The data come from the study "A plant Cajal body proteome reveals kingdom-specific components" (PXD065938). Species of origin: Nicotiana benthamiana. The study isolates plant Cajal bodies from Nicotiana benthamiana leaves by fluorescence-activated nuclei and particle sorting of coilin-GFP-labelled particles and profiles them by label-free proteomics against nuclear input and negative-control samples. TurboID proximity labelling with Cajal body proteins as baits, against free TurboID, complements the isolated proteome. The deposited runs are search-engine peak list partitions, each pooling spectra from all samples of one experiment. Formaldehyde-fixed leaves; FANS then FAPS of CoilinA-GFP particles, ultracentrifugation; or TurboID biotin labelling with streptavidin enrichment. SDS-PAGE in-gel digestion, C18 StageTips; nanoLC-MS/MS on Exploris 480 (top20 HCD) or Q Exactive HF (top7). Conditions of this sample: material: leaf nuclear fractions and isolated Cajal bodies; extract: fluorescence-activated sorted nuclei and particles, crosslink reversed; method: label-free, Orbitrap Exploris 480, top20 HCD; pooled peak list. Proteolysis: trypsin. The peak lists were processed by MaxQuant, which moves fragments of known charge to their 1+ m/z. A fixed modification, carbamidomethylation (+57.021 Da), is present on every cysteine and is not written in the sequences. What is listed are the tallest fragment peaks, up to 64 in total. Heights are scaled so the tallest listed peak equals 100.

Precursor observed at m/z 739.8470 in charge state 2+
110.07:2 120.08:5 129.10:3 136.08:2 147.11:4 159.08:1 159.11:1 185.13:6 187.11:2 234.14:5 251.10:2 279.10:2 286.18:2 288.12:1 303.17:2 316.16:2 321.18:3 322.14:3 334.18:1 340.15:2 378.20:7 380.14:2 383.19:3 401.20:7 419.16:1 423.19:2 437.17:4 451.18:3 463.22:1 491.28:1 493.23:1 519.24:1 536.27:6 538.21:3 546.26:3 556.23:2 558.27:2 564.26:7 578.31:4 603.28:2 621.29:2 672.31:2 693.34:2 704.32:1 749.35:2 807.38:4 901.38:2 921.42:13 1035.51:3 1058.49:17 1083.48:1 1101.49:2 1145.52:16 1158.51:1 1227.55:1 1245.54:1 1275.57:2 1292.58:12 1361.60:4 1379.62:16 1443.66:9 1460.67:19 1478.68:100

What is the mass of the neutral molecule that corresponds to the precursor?
Result 1477.679 Da; calc: (m/z − 1.00728) × 2.

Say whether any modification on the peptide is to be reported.
No, none.

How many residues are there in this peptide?
14 residues in total.

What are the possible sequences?
VSFSHNNDSLGSSK (prob. 0.99)

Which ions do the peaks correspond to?
ion	m/z
Imm-H	110.07
Imm-F	120.08
y1-H2O	129.10
y1	147.11
a2	159.11
b2	187.11
y2	234.14
y3-H2O	303.17
b3-H2O	316.16
y3	321.18
int(SFS)	322.14
b3	334.18
y4	378.20
y5	491.28
b5	558.27
y6	578.31
b6	672.31
y7	693.34
y8	807.38
b8	901.38
y9	921.42
y10	1058.49
b10-H2O	1083.48
b10	1101.49
y11	1145.52
b11	1158.51
b12-H2O	1227.55
b12	1245.54
y12	1292.58
y13-H2O	1361.60
y13	1379.62
p	1478.68

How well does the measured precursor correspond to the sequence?
By calculation the m/z is 739.8471, which means an error of -0.2 ppm.

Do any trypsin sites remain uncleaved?
Zero.

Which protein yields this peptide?
Coilin isoform X1 (LOC104236869, A0A1U7XEA1, Nicotiana sylvestris), residues 548 to 561 (other genes whose proteins hold it: 3).

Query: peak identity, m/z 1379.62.
m/z 1379.62, ion y13, the last 13 residues (SFSHNNDSLGSSK), charge 1+.